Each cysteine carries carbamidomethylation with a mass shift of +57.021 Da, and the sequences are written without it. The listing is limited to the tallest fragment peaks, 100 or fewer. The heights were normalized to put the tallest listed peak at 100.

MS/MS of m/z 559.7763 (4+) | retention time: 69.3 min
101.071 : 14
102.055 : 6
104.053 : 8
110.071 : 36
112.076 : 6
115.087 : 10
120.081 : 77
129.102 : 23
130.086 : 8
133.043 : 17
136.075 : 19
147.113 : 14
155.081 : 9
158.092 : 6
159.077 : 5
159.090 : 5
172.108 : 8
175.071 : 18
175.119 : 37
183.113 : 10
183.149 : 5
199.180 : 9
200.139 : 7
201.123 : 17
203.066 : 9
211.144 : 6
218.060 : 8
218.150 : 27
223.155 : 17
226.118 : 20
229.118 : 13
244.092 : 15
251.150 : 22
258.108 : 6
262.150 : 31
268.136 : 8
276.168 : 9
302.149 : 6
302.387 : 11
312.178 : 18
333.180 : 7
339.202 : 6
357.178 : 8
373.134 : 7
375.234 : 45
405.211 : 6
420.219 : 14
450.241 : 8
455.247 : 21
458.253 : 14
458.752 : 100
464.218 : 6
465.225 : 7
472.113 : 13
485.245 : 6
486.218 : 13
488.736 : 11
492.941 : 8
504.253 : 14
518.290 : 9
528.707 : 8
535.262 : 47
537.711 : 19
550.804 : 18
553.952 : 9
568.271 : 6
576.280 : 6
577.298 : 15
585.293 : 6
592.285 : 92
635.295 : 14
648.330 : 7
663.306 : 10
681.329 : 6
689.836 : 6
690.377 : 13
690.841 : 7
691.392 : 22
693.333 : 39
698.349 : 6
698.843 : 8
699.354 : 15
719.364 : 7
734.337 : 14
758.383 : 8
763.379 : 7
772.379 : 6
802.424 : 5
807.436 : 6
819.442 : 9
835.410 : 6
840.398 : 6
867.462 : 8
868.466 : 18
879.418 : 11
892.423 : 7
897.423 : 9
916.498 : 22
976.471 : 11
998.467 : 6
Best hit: IDQEIHKYNTPGFTGCLSR
Reliability: firm
Next best: none in contention
PTMs: only the fixed ones | Molecular formula: C97H150N28O31S | Calculated mass: 2235.0743 Da | Error: +0.8 ppm | Share of listed intensity explained: 42% | Bond coverage: 11 of 18 | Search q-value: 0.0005 | Measured neutral mass: 2235.076 Da | Order taken from the database: I1-D2, I5-P11
What each peak is: Q immonium (101.07); E immonium (102.06); H immonium (110.07); F immonium (120.08); C(cam) immonium (133.04); Y immonium (136.08); y1-NH3 (158.09); y1 (175.12); a2 (201.12); b2 (229.12); y2 (262.15); y4++ (268.14); int(PGF) (302.15); b3 (357.18); int(DQE) (373.13); y3 (375.23); b4 (486.22); y9-H2O++ (488.74); y4 (535.26); y5 (592.29); b12-H2O++ (689.84); y6 (693.33); b12++ (698.84); b13-H2O++ (763.38); b13++ (772.38); y7 (840.40); y8-H2O (879.42); y8 (897.42); y9-H2O (976.47)

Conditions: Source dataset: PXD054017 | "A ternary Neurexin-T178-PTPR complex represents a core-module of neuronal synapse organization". Species listed for the study: Mus musculus and Rattus norvegicus. Experimental condition: material: brain membrane fraction; treatment: none (input membranes); method: Q Exactive HF-X, HCD top25. Peptides were generated by digestion with trypsin. Which fragmentation method? HCD.